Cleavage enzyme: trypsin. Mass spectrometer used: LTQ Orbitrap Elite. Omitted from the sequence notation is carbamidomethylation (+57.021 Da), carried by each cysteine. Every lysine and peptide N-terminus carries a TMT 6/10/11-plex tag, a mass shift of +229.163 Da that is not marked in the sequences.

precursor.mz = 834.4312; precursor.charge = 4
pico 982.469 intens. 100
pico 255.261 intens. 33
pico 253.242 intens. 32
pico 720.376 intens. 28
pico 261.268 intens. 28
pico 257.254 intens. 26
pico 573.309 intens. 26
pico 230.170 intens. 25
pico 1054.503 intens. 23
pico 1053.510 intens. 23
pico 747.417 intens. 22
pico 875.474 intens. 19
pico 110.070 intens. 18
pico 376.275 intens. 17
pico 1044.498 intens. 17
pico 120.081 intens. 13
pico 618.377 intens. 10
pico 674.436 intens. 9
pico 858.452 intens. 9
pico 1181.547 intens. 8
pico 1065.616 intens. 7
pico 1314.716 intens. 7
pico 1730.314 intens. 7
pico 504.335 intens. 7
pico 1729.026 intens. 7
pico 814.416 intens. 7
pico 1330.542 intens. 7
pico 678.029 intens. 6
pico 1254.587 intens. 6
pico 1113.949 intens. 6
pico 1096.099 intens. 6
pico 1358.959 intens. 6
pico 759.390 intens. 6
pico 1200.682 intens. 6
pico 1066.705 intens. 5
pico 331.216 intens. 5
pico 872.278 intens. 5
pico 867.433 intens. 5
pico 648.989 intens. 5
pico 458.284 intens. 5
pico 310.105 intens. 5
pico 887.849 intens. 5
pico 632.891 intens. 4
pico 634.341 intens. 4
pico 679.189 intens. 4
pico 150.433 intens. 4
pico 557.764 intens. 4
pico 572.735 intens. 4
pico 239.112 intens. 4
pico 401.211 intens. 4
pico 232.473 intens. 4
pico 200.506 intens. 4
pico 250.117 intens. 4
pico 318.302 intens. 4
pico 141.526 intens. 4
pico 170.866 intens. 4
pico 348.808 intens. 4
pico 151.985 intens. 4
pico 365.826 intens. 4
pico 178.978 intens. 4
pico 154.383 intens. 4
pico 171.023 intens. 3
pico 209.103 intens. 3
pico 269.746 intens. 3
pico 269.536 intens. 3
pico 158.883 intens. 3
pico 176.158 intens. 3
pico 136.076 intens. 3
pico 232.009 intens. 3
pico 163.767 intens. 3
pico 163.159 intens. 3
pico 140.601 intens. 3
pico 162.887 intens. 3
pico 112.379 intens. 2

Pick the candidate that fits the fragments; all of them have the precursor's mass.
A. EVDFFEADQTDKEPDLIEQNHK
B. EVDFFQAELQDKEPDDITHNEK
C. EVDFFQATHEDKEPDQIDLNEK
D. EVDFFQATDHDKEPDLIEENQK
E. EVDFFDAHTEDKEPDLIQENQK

Candidate E.

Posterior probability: 0.99
Ion assignments:
| m/z | ion |
|---|---|
| 376.275 | y1+ |
| 504.335 | y2+ |
| 618.377 | y3+ |
| 747.417 | y4+ |
| 875.474 | y5+ |
| 458.284 | b2+ |
| 573.309 | b3+ |
| 720.376 | b4+ |
| 867.433 | b5+ |
| 982.469 | b6+ |
| 1053.510 | b7+ |
| 858.452 | y5-NH3+ |
| 331.216 | a1+ |
| 209.103 | AH internal |
| 239.112 | HT internal |
| 110.070 | immonium H |
| 120.081 | immonium F |
| 230.170 | whole tag |